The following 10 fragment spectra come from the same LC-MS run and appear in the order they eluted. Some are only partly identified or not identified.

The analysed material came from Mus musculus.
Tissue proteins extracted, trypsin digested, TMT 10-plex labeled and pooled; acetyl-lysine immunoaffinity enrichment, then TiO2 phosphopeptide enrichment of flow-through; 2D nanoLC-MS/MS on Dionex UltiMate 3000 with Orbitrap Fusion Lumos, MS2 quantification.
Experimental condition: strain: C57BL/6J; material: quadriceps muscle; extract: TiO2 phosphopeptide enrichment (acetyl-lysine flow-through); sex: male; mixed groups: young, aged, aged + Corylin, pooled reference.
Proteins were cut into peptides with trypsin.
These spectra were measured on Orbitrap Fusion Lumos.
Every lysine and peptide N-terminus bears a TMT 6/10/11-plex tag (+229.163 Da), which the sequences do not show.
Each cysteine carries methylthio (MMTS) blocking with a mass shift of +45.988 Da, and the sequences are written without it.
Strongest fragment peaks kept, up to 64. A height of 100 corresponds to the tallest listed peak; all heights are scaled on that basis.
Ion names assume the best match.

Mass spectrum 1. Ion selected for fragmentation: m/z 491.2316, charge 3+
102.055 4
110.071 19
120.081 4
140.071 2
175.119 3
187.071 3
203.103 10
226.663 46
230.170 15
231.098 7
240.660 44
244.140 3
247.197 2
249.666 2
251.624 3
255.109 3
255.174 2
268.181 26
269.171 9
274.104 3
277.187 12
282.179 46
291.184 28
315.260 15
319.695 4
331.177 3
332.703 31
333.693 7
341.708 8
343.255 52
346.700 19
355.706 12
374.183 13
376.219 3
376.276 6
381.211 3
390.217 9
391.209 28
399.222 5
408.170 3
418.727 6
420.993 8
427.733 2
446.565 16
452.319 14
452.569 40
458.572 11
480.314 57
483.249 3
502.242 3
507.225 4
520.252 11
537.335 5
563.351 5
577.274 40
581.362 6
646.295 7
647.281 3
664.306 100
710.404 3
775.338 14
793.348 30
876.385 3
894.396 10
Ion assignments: [(175.12, "y1 +R"), (343.26, "b1 +L"), (480.31, "b2 +H"), (240.66, "b2++"), (581.36, "b3 +T"), (291.18, "b3++"), (710.40, "b4 +E"), (355.71, "b4++"), (399.22, "b5++ +S"), (427.73, "b6++ +G"), (244.14, "y2-H3PO4"), (391.21, "y3-H3PO4"), (520.25, "y4-H3PO4"), (577.27, "y5-H3PO4"), (664.31, "y6-H3PO4"), (793.35, "y7-H3PO4"), (894.40, "y8-H3PO4"), (563.35, "b3-H2O"), (282.18, "b3-H2O++"), (346.70, "b4-H2O++"), (390.22, "b5-H2O++"), (418.73, "b6-H2O++"), (483.25, "b7-H2O++"), (315.26, "a1"), (452.32, "a2"), (458.57, "p-H3PO4+++"), (187.07, "internal GE"), (203.10, "internal TE-CO"), (231.10, "internal TE"), (274.10, "internal ESG"), (102.06, "imm(E)"), (110.07, "imm(H)"), (120.08, "imm(F)"), (230.17, "whole tag")]
Leading candidate: LHTESGEFS[Phospho]R 0.99
Modified residues: phosphorylation on S9
Elemental formula: C57[13C]4H96N16[15N]O23P
Error: +1.5 ppm

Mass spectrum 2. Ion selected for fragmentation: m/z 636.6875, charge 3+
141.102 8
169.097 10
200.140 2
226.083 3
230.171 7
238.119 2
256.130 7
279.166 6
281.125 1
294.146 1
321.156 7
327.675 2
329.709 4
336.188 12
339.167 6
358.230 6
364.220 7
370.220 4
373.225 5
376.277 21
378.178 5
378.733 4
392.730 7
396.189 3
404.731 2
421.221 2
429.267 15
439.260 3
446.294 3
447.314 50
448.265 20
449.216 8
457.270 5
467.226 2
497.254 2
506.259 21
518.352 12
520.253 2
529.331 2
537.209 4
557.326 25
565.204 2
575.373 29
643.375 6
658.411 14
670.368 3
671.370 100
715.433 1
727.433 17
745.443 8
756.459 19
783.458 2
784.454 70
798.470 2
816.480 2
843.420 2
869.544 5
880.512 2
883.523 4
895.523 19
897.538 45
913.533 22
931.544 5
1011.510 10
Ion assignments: [(376.28, "y1 +K"), (447.31, "y2 +A"), (518.35, "y3 +A"), (575.37, "y4 +G"), (843.42, "y6 +ST[Phospho]"), (1011.51, "y8 +PA"), (506.26, "y8++"), (358.23, "b2 +GA"), (429.27, "b3 +A"), (557.33, "b4 +Q"), (671.37, "b5 +N"), (784.45, "b6 +I"), (897.54, "b7 +I"), (658.41, "y5-H3PO4"), (329.71, "y5-H3PO4++"), (745.44, "y6-H3PO4"), (373.23, "y6-H3PO4++"), (816.48, "y7-H3PO4"), (449.22, "y7-NH3++"), (913.53, "y8-H3PO4"), (457.27, "y8-H3PO4++"), (497.25, "y8-H2O++"), (880.51, "b7-NH3"), (529.33, "a4"), (643.38, "a5"), (756.46, "a6"), (869.54, "a7"), (141.10, "internal PA-CO"), (169.10, "internal PA"), (238.12, "internal PAS-H2O"), (256.13, "internal PAS"), (565.20, "internal PAST[Phospho]GA"), (230.17, "whole tag")]
Leading candidate: GAAQNIIPAST[Phospho]GAAK 0.85; or something unlisted 0.15
Modified residues: phosphorylation on T11
Elemental formula: C74[13C]8H141N20[15N]2O27P
Error: +6.5 ppm

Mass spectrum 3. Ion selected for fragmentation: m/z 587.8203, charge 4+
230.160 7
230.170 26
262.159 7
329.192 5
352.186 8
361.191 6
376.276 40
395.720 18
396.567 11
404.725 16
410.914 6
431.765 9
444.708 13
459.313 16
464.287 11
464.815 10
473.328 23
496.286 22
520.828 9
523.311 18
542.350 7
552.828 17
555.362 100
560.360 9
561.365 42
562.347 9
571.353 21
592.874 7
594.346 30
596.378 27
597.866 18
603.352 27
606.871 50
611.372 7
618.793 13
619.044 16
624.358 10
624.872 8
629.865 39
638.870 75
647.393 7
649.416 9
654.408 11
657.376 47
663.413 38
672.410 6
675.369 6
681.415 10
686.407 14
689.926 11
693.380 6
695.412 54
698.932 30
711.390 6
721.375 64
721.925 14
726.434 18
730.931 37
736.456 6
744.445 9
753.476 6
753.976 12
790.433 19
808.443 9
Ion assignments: [(376.28, "y1 +K"), (523.31, "y2 +M[Oxidation]"), (262.16, "y2++"), (624.36, "y3 +T"), (444.71, "y5++ +PS[Phospho]"), (431.77, "b3++ +M[Oxidation]QK"), (496.29, "b4++ +E"), (552.83, "b5++ +I"), (603.35, "b6++ +T"), (638.87, "b7++ +A"), (695.41, "b8++ +L"), (730.93, "b9++ +A"), (459.31, "y2-CH4SO"), (230.16, "y2-CH4SO++"), (560.36, "y3-CH4SO"), (693.38, "y4-H3PO4"), (790.43, "y5-H3PO4"), (395.72, "y5-H3PO4++"), (594.35, "b6-H2O++"), (629.87, "b7-H2O++"), (686.41, "b8-H2O++"), (721.93, "b9-H2O++"), (230.17, "whole tag")]
Leading candidate: M[Oxidation]QKEITALAPS[Phospho]TM[Oxidation]K 0.70; or M[Oxidation]QKEIT[Phospho]ALAPSTM[Oxidation]K 0.20; or M[Oxidation]QKEITALAPST[Phospho]M[Oxidation]K 0.05
These differ only in where the modification sits.

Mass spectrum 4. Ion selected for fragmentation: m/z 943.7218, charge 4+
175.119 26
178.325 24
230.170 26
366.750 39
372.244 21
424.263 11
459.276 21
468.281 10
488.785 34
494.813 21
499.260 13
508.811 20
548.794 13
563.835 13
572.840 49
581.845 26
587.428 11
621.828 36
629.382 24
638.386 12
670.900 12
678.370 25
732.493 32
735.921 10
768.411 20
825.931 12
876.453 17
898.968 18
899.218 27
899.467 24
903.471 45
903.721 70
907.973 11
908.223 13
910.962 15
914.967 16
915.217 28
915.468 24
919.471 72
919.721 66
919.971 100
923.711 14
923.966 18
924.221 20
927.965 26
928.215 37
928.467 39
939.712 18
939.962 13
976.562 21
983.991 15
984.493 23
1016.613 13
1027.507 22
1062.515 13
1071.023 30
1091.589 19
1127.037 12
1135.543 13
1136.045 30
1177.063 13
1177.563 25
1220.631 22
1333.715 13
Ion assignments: [(175.12, "y1 +R"), (732.49, "y4 +TKV"), (366.75, "y4++"), (424.26, "y5++ +D"), (976.56, "y6 +E"), (488.79, "y6++"), (1091.59, "y7 +D"), (1220.63, "y8 +E"), (1333.72, "y9 +I"), (768.41, "y11++ +TT"), (919.47, "y14++ +STN"), (983.99, "y15++ +E"), (1027.51, "y16++ +S"), (1071.02, "y17++ +S"), (1135.54, "y18++ +E"), (587.43, "b1 +K"), (621.83, "b7++"), (678.37, "b8++ +L"), (910.96, "y14-NH3++"), (1062.52, "y17-NH3++"), (1127.04, "y18-NH3++"), (372.24, "b3-H3PO4++"), (459.28, "b5-H3PO4++"), (499.26, "b5-H2O++"), (1016.61, "b6-H3PO4"), (508.81, "b6-H3PO4++"), (548.79, "b6-H2O++"), (572.84, "b7-H3PO4++"), (629.38, "b8-H3PO4++"), (230.17, "whole tag"), (919.97, "y14++ M+1"), (984.49, "y15++ M+1"), (1136.05, "y18++ M+1")]
Leading candidate: KSS[Phospho]SSVQLM[Oxidation]ESSESTNTTIEDEDTKVR 0.55; or KS[Phospho]SSSVQLM[Oxidation]ESSESTNTTIEDEDTKVR 0.30; or KSSS[Phospho]SVQLM[Oxidation]ESSESTNTTIEDEDTKVR 0.05; or KSSSS[Phospho]VQLM[Oxidation]ESSESTNTTIEDEDTKVR 0.05
These differ only in where the modification sits.

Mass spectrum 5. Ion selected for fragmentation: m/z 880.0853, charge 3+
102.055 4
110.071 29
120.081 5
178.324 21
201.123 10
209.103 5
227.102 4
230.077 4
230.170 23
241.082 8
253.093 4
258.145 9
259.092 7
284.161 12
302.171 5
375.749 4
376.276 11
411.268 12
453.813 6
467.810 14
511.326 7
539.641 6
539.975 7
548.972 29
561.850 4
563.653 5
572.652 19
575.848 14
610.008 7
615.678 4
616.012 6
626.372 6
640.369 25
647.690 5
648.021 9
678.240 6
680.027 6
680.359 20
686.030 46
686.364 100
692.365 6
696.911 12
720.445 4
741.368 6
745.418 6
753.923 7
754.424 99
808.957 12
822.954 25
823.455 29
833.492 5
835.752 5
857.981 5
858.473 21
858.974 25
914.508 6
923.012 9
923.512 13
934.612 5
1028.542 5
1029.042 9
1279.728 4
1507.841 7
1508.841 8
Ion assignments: [(375.75, "b2++ +YK"), (411.27, "b3++ +A"), (934.61, "b4 +I"), (467.81, "b4++"), (511.33, "b5++ +S"), (575.85, "b6++ +E"), (1279.73, "b7 +E"), (640.37, "b7++"), (696.91, "b8++ +L"), (1507.84, "b9 +D"), (754.42, "b9++"), (822.95, "b10++ +H"), (858.47, "b11++ +A"), (745.42, "b9-H2O++"), (102.06, "imm(E)"), (110.07, "imm(H)"), (230.17, "whole tag"), (823.46, "b10++ M+1"), (858.97, "b11++ M+1"), (1508.84, "b9 M+1")]
Leading candidate: YKAISEELDHALNDM[Oxidation]TS[Phospho]M[Oxidation] 0.55; or YKAISEELDHALNDM[Oxidation]T[Phospho]SM[Oxidation] 0.35
These differ only in where the modification sits.

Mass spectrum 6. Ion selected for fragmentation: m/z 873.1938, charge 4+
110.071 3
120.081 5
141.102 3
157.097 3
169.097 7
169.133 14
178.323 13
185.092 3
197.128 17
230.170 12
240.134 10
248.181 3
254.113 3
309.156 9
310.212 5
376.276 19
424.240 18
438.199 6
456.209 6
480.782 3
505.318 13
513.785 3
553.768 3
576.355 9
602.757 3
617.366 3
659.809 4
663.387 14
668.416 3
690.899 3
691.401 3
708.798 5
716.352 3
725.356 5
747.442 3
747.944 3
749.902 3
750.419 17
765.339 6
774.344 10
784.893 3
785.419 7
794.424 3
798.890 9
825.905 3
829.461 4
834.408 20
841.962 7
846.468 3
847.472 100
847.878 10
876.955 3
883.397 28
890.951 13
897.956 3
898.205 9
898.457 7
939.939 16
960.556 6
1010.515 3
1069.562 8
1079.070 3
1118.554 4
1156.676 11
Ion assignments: [(376.28, "y1 +K"), (505.32, "y2 +E"), (576.36, "y3 +A"), (663.39, "y4 +S"), (750.42, "y5 +S"), (847.47, "y6 +P"), (424.24, "y6++"), (960.56, "y7 +I"), (480.78, "y7++"), (1156.68, "y9 +PV"), (602.76, "b8++"), (774.34, "b11++ +ETL"), (847.88, "b12++ +F"), (883.40, "b13++ +A"), (939.94, "b14++ +L"), (829.46, "y6-H2O"), (668.42, "b4-H3PO4"), (553.77, "b8-H3PO4++"), (708.80, "b10-H2O++"), (725.36, "b11-H3PO4++"), (765.34, "b11-H2O++"), (798.89, "b12-H3PO4++"), (834.41, "b13-H3PO4++"), (890.95, "b14-H3PO4++"), (1010.52, "b17-H3PO4++"), (1118.55, "b19-H3PO4++"), (141.10, "internal PA-CO"), (157.10, "internal PS-CO"), (169.10, "internal PA"), (169.13, "internal PV-CO"), (185.09, "internal PS"), (197.13, "internal PV"), (240.13, "internal PAA"), (310.21, "internal PVI"), (456.21, "internal PAASE"), (120.08, "imm(F)"), (230.17, "whole tag")]
Leading candidate: RRGS[Phospho]GS[Phospho]VDETLFALPAASEPVIPSSAEK 0.85; or RRGSGS[Phospho]VDET[Phospho]LFALPAASEPVIPSSAEK 0.05; or RRGS[Phospho]GSVDET[Phospho]LFALPAASEPVIPSSAEK 0.05
These differ only in where the modification sits.
Modified residues: phosphorylation on S4 and phosphorylation on S6
Elemental formula: C140[13C]8H245N37[15N]2O53P2
Error: +2.9 ppm

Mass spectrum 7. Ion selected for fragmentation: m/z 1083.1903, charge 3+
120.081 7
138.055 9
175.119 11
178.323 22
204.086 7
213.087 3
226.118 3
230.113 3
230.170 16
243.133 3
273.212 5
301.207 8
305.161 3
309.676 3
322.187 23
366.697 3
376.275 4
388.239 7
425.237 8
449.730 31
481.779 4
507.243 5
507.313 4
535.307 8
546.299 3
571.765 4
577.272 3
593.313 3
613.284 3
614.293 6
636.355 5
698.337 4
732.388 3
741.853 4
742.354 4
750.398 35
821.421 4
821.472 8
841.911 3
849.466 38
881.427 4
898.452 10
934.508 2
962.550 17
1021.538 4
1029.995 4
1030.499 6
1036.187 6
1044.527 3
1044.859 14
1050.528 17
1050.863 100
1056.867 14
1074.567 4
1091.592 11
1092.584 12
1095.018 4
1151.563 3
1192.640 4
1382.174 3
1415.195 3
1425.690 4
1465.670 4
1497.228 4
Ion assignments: [(175.12, "y1 +R"), (322.19, "y2 +F"), (226.12, "y3++ +E"), (614.29, "y4 +Y"), (898.45, "y6 +QR"), (449.73, "y6++"), (507.24, "y7++ +D"), (571.77, "y8++ +E"), (301.21, "b1 +A"), (388.24, "b2 +S"), (535.31, "b3 +F"), (636.36, "b4 +T"), (750.40, "b5 +N"), (849.47, "b6 +V"), (962.55, "b7 +I"), (1091.59, "b8 +E"), (1192.64, "b9 +T"), (305.16, "y2-NH3"), (881.43, "y6-NH3"), (613.28, "y9-H3PO4++"), (698.34, "y11-H3PO4++"), (741.85, "y12-H3PO4++"), (841.91, "y14-H3PO4++"), (1030.00, "y17-H3PO4++"), (1465.67, "y24-NH3++"), (732.39, "b5-H2O"), (1074.57, "b8-NH3"), (273.21, "a1"), (507.31, "a3"), (821.47, "a6"), (1050.53, "p-H3PO4+++"), (230.11, "internal TQ"), (243.13, "internal IE"), (577.27, "internal QRYE"), (120.08, "imm(F)"), (230.17, "whole tag"), (742.35, "y12-H3PO4++ M+1"), (1030.50, "y17-H3PO4++ M+1")]
Leading candidate: ASFTNVIETQFTVSGLT[Phospho]EDQRYEFR 0.95
Modified residues: phosphorylation on T17
Elemental formula: C138[13C]4H217N35[15N]O49P
Error: +1.6 ppm

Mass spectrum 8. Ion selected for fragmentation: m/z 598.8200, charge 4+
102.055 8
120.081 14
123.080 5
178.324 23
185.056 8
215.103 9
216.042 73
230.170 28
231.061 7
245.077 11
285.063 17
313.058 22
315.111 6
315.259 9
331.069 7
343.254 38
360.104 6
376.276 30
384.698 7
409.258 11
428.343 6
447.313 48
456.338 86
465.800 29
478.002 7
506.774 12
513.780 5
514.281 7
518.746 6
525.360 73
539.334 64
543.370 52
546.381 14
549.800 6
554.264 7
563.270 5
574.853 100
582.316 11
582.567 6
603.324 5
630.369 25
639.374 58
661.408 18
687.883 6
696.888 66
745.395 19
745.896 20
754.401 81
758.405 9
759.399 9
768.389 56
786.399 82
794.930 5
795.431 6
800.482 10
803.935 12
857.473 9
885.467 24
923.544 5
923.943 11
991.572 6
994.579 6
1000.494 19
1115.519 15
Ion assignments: [(376.28, "y1 +K"), (447.31, "y2 +A"), (546.38, "y3 +V"), (661.41, "y4 +D"), (409.26, "y5++ +R"), (465.80, "y6++ +I"), (539.33, "y7++ +F"), (574.85, "y8++ +A"), (639.37, "y9++ +E"), (696.89, "y10++ +D"), (754.40, "y11++ +D"), (803.94, "y12++ +V"), (343.25, "b1 +L"), (456.34, "b2 +L"), (543.37, "b3 +S"), (786.40, "b4 +Y[Phospho]"), (885.47, "b5 +V"), (1000.49, "b6 +D"), (1115.52, "b7 +D"), (923.94, "b13++"), (800.48, "y5-NH3"), (630.37, "y9-H2O++"), (687.88, "y10-H2O++"), (745.40, "y11-H2O++"), (794.93, "y12-H2O++"), (525.36, "b3-H2O"), (768.39, "b4-H2O"), (315.26, "a1"), (428.34, "a2"), (758.41, "a4"), (857.47, "a5"), (215.10, "internal VD"), (231.06, "internal DD"), (245.08, "internal DE"), (313.06, "internal SY[Phospho]-H2O"), (331.07, "internal SY[Phospho]"), (360.10, "internal DDE"), (102.06, "imm(E)"), (120.08, "imm(F)"), (216.04, "imm(Y(ph))"), (230.17, "whole tag"), (745.90, "y11-H2O++ M+1"), (795.43, "y12-H2O++ M+1")]
Leading candidate: LLSY[Phospho]VDDEAFIRDVAK 0.99
Modified residues: phosphorylation on Y4
Elemental formula: C100[13C]8H173N22[15N]2O34P
Error: +0.7 ppm

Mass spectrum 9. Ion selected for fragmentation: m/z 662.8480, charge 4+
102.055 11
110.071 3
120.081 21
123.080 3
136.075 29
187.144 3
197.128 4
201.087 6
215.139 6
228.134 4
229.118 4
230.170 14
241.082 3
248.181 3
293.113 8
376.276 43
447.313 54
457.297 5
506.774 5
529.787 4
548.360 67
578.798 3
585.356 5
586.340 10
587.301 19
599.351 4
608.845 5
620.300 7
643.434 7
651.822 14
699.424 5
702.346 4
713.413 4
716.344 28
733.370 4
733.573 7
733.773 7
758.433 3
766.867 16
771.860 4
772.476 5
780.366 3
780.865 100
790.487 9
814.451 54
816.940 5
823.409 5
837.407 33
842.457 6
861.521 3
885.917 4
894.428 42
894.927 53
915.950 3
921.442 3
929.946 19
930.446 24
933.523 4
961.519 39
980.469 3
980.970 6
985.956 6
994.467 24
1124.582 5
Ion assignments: [(376.28, "y1 +K"), (447.31, "y2 +A"), (548.36, "y3 +T"), (790.49, "y5 +EL"), (861.52, "y6 +A"), (529.79, "b7++"), (587.30, "b8++ +D"), (651.82, "b9++ +E"), (716.34, "b10++ +E"), (780.87, "b11++ +E"), (837.41, "b12++ +I"), (894.43, "b13++ +N"), (929.95, "b14++ +A"), (994.47, "b15++ +E"), (643.43, "y4-H2O"), (772.48, "y5-H2O"), (771.86, "b11-H2O++"), (885.92, "b13-NH3++"), (921.44, "b14-NH3++"), (985.96, "b15-NH3++"), (187.14, "internal LT-CO"), (197.13, "internal LT-H2O"), (201.09, "internal AE"), (215.14, "internal LT"), (228.13, "internal IN"), (102.06, "imm(E)"), (230.17, "whole tag"), (894.93, "b13++ M+1"), (930.45, "b14++ M+1")]
Leading candidate: ELTERAEDEEEINAELTAK 0.99
Modified residues: only the fixed ones
Elemental formula: C106[13C]8H188N26[15N]2O43
Error: +1.3 ppm

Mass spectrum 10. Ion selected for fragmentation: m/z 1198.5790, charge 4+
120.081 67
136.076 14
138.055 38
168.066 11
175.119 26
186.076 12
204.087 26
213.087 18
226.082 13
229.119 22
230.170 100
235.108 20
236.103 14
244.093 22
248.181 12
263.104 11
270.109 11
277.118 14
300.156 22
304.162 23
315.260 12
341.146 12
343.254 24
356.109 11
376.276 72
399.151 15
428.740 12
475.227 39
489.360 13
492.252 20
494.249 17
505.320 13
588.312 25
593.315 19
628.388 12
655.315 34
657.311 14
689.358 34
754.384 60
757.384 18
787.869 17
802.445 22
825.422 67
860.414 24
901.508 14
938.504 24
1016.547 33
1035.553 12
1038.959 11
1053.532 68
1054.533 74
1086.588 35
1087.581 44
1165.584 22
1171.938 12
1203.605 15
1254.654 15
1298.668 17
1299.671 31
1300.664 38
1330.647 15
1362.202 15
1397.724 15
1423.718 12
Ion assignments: [(175.12, "y1 +R"), (304.16, "y2 +E"), (475.23, "y4 +GN"), (588.31, "y5 +I"), (689.36, "y6 +T"), (802.45, "y7 +I"), (901.51, "y8 +V"), (1086.59, "y10 +GQ"), (1298.67, "y12 +PD"), (343.25, "b1 +L"), (492.25, "b2 +C"), (655.32, "b3 +Y"), (754.38, "b4 +V"), (825.42, "b5 +A"), (938.50, "b6 +L"), (315.26, "a1"), (270.11, "internal PDG"), (120.08, "imm(F)"), (136.08, "imm(Y)"), (230.17, "whole tag")]
Leading candidate: LCYVALGFEQEMATAASSSSLEKSY[Phospho]ELPDGQVITIGNER 0.20; or LCYVALGFEQEMATAAS[Phospho]SSSLEKSYELPDGQVITIGNER 0.10; or LCYVALGFEQEMATAASSSSLEKS[Phospho]YELPDGQVITIGNER 0.10; or LCYVALGFEQEMATAASS[Phospho]SSLEKSYELPDGQVITIGNER 0.10; or something unlisted 0.50
These differ only in where the modification sits.